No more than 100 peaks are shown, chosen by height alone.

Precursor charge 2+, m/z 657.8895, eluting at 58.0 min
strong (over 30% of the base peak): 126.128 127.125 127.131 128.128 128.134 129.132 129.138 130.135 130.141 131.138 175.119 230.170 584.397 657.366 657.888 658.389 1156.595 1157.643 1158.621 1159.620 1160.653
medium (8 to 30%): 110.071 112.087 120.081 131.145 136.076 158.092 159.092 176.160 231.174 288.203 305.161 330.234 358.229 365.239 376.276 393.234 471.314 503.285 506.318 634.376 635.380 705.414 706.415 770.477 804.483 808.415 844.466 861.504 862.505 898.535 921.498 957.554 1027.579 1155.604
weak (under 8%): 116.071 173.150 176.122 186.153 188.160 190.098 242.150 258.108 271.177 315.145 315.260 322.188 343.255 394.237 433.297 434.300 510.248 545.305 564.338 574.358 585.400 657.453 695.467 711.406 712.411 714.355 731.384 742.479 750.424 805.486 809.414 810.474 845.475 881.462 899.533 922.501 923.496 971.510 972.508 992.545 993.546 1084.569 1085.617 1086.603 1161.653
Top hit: [+229.1629]-QLLWQELR
Probability correct: 0.99
Precursor mass error: -1.1 ppm
Explained intensity: 64%
Source protein: Proline dehydrogenase 1, mitochondrial (Prodh, Q9WU79)
Taxon: Mus musculus
Observed mass: 1313.764 Da
Peak annotations: y1 = 175.119, y2 = 288.203, y4 = 545.305, y5 = 731.384, y6 = 844.466, y7 = 957.554, b1 = 358.229, b2 = 471.314, b3 = 584.397, b4 = 770.477, b5 = 898.535, b6 = 1027.579, y1-NH3 = 158.092, y2-NH3 = 271.177, y5-NH3 = 714.355, a1 = 330.234, a4 = 742.479, precursor++ = 657.888, imm R-NH3 = 112.087, imm W = 159.092, cleaved tag = 230.170, reporter = 126.128, reporter = 127.125, reporter = 127.131, reporter = 128.128, reporter = 128.134, reporter = 129.132, reporter = 129.138, reporter = 130.135, reporter = 130.141, reporter = 131.138, reporter = 131.145, y1 M+1 = 176.122, cleaved tag M+1 = 231.174, b3 M+1 = 585.400, precursor++ M+1 = 658.389, y6 M+1 = 845.475, b5 M+1 = 899.533
Probably mixed in: [+229.1629]-YLQAVGMFR, charge 2, m/z 657.36; its peaks: y2 = 322.188, b2 = 506.318, y4 = 510.248, b3 = 634.376, b4 = 705.414, b5 = 804.483, y7 = 808.415, b6 = 861.504, y8 = 921.498, b7 = 992.545

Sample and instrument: The sample derives from Mus musculus. Sample details: strain: C57BL/6N; sex: male and female mixed in TMT set. The proteins were cleaved with trypsin. The mass spectrometer used was Orbitrap Exploris 240, with HCD as the fragmentation method.